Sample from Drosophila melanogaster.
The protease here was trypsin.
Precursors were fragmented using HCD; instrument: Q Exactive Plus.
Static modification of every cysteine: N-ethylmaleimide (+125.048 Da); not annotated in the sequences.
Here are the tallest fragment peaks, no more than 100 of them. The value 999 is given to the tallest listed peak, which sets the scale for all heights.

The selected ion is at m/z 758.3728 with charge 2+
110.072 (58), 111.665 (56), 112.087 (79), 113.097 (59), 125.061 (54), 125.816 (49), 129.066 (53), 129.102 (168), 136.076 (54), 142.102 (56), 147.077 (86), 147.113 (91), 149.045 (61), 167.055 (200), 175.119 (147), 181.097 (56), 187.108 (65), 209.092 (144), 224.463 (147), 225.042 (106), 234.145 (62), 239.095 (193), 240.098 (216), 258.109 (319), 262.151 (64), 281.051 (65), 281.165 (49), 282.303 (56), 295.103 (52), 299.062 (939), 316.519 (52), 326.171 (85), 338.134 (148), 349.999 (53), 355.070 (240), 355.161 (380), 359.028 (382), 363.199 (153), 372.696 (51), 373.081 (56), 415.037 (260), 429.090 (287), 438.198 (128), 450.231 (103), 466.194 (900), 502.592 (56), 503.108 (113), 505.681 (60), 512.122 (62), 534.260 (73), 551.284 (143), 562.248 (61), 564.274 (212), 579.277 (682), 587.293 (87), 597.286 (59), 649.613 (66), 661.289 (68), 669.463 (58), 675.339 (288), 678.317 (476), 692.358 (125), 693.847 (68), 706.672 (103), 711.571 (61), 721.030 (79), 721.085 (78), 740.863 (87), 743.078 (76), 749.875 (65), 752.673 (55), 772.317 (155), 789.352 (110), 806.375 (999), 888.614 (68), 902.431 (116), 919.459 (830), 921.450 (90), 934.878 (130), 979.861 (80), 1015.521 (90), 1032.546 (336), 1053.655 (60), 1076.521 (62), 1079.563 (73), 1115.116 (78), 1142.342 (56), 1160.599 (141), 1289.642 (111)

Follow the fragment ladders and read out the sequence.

At charge 2+, a precursor m/z of 758.3728 gives a neutral mass of 1514.731 Da.

y ions: C-terminus first, starting mass water plus a proton (19.018):
y1 175.119: +156.101 = R
y2 262.151: +87.032 = S
y3 363.199: +101.048 = T
y4 450.231: +87.032 = S
y5 564.274: +114.043 = N
y6 678.317: +114.043 = N
y7 806.375: +128.058 = Q
y8 919.459: +113.084 = L/I
y9 1032.546: +113.087 = L/I
y10 1160.599: +128.053 = Q
y11 1289.642: +129.043 = E
The last y ion falls 226.10 short of MH+, which corresponds to a mass that would fit E + P

These singly charged ions give only part of the sequence: [gap 226.10]EQLLQNNSTSR. Any L could be I.

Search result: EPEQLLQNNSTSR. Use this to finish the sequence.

EP weighs 226.095, for the gap of 226.10.
Peptide mass: 1514.732 Da (calculated).

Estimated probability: 0.99
Annotated peaks:
  175.12 y1 +R
  262.15 y2 +S
  363.20 y3 +T
  450.23 y4 +S
  564.27 y5 +N
  678.32 y6 +N
  806.38 y7 +Q
  919.46 y8 +L
  1032.55 y9 +L
  1160.60 y10 +Q
  1289.64 y11 +E
  693.85 y12++ +P
  597.29 b5
  661.29 y6-NH3
  789.35 y7-NH3
  902.43 y8-NH3
  1015.52 y9-NH3
  209.09 b2-H2O
  338.13 b3-H2O
  466.19 b4-H2O
  579.28 b5-H2O
  692.36 b6-H2O
  240.10 internal EQ-H2O
  258.11 internal EQ
  355.16 internal PEQ
  112.09 Imm-R-NH3